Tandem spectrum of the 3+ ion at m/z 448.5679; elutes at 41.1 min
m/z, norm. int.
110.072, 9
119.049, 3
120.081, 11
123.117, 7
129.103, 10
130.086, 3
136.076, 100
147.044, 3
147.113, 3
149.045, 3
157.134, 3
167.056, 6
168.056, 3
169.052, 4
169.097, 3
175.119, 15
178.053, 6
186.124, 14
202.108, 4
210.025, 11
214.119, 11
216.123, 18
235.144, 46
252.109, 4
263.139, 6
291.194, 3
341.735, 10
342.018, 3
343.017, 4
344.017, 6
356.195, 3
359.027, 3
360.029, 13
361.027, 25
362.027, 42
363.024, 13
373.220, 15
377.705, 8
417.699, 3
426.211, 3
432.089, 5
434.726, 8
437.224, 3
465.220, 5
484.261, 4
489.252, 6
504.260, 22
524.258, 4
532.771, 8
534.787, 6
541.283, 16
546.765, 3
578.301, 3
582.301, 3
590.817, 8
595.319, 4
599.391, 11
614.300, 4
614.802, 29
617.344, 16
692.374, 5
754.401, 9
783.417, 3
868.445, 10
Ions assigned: 175.119 [y1] | 373.220 [y3] | 504.260 [y4] | 617.344 [y5] | 754.401 [y6] | 377.705 [y6(2+)] | 868.445 [y7] | 434.726 [y7(2+)] | 484.261 [y8(2+)] | 541.283 [y9(2+)] | 590.817 [y10(2+)] | 263.139 [b2] | 356.195 [y3-NH3] | 426.211 [y7-NH3(2+)] | 532.771 [y9-NH3(2+)] | 582.301 [y10-NH3(2+)] | 235.144 [a2] | 186.124 [internal VN-CO] | 214.119 [internal VN] | 252.109 [internal NH] | 465.220 [internal NVNH] | 110.072 [imm H] | 136.076 [imm Y]
Candidate peptides:
1) YVNVNHIMPTR (99%)
Modifications: none; Theoretical neutral mass: 1342.6816 Da; Mass error: +0.2 ppm; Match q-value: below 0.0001; Protein: 60S ribosomal protein L27 (Esi_0016_0132, D7FLL5); Position in protein: 93-103; Protein's organism: Ectocarpus siliculosus; Precursor neutral mass: 1342.682 Da; Residues the ladder does not order: P9-T10

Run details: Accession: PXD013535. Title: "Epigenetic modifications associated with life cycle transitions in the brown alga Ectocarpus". The sample originates from Ectocarpus siliculosus. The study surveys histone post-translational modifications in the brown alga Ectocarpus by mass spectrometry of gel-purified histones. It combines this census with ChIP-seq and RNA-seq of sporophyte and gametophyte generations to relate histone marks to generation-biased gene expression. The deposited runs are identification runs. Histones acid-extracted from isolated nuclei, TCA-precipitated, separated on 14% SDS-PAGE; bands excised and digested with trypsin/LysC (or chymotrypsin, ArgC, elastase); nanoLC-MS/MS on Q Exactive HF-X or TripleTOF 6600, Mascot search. Sample conditions: strain: Ec32; material: histones from isolated nuclei; extract: acid-extracted histones, SDS-PAGE gel band, protease digest. Protease: trypsin. Spectra were recorded on Q Exactive HF-X using HCD fragmentation.